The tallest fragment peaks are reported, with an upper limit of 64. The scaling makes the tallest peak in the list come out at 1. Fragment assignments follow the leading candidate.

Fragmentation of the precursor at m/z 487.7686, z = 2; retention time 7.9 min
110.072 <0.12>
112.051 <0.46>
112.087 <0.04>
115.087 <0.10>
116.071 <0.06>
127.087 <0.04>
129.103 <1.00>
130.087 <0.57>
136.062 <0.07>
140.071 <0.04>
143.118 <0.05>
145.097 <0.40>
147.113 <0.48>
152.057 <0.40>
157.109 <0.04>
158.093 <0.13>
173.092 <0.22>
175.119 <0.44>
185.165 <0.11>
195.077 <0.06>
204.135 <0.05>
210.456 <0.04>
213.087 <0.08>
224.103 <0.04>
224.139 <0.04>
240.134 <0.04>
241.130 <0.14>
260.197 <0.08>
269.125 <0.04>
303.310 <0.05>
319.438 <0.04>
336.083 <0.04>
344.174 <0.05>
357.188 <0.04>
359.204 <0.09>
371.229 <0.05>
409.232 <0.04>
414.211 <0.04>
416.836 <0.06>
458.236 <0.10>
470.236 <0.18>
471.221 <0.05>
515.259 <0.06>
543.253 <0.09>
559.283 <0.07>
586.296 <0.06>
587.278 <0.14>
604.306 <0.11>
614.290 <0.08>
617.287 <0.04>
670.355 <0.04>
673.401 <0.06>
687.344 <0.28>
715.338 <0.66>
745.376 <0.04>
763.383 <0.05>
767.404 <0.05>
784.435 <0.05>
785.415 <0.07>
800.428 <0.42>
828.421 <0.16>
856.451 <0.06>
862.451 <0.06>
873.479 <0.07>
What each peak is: 147.113 [y(1)]; 260.197 [y(2)]; 673.401 [y(5)]; 873.479 [y(7)]; 173.092 [b(2)]; 458.236 [b(4)]; 587.278 [b(5)]; 715.338 [b(6)]; 828.421 [b(7)]; 129.103 [y(1)-H2O]; 130.087 [y(1)-NH3]; 371.229 [y(3)-NH3]; 784.435 [y(6)-H2O]; 785.415 [y(6)-NH3]; 856.451 [y(7)-NH3]; 145.097 [a(2)]; 559.283 [a(5)]; 687.344 [a(6)]; 800.428 [a(7)]; 357.188 [int(AER)]; 414.211 [int(REQ)]; 543.253 [int(EREQ)]; 112.087 [imm R-NH3]
Best match: TAEREQIK (99%)
Calculated monoisotopic mass: 973.5193 Da
Precursor mass error: +3.5 ppm
Explained intensity: 58%
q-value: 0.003
Protein match: Keratin, type II cytoskeletal 4 (Krt4, P07744)
Protein positions: 144-151
Protein's organism: Mus musculus
Observed mass: 973.523 Da
Residues whose order the peaks leave open: none

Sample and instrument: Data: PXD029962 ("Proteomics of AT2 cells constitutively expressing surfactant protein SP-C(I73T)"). Source species: Mus musculus. Enzymatic digestion was performed using trypsin. Spectra were acquired by HCD fragmentation; the instrument was Q Exactive HF.